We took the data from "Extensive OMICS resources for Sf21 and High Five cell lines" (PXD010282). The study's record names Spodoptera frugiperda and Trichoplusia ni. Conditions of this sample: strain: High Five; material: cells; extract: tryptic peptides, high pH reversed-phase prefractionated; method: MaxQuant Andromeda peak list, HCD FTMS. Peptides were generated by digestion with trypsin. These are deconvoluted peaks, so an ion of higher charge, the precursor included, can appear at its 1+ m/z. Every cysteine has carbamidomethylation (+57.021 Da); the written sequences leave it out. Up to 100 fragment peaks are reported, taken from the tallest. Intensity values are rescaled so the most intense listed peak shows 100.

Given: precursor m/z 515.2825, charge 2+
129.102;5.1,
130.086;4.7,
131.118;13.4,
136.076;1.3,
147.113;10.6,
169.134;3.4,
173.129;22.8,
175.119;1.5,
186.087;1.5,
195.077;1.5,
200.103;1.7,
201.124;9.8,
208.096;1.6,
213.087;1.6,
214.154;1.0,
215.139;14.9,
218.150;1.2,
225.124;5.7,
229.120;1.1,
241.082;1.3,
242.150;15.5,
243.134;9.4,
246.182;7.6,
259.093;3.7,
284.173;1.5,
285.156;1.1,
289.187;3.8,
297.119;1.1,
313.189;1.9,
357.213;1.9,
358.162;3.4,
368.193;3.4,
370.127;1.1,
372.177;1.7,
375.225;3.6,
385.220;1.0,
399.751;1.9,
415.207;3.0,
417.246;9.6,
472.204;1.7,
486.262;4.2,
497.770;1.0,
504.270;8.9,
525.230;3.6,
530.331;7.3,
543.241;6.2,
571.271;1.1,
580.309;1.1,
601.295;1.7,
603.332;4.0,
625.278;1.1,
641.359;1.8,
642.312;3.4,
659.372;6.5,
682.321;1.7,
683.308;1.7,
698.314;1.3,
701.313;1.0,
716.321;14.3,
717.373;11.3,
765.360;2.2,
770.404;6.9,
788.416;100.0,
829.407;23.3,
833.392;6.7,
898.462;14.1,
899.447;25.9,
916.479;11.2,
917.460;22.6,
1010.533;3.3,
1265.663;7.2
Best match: IQANVEEVK [0.99]
Modifications: none
Calculated mass: 1028.5502 Da
Intensity explained: 55%
Cleavages seen: 8 of 8
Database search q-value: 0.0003
Observed mass: 1028.550 Da
Residues whose order the peaks leave open: none
Fragment annotation:
m/z 129.102: y1-H2O
m/z 130.086: y1-NH3
m/z 147.113: y1
m/z 186.087: internal AN
m/z 200.103: internal QA
m/z 201.124: internal VE-CO
m/z 214.154: a2
m/z 225.124: b2-NH3
m/z 229.120: internal VE
m/z 241.082: internal EE-H2O
m/z 242.150: b2
m/z 246.182: y2
m/z 259.093: internal EE
m/z 285.156: internal ANV
m/z 313.189: b3
m/z 357.213: y3-H2O
m/z 358.162: internal VEE
m/z 375.225: y3
m/z 472.204: internal NVEE
m/z 486.262: y4-H2O
m/z 504.270: y4
m/z 603.332: y5
m/z 717.373: y6
m/z 770.404: y7-H2O
m/z 788.416: y7
m/z 898.462: y8-H2O
m/z 899.447: y8-NH3
m/z 916.479: y8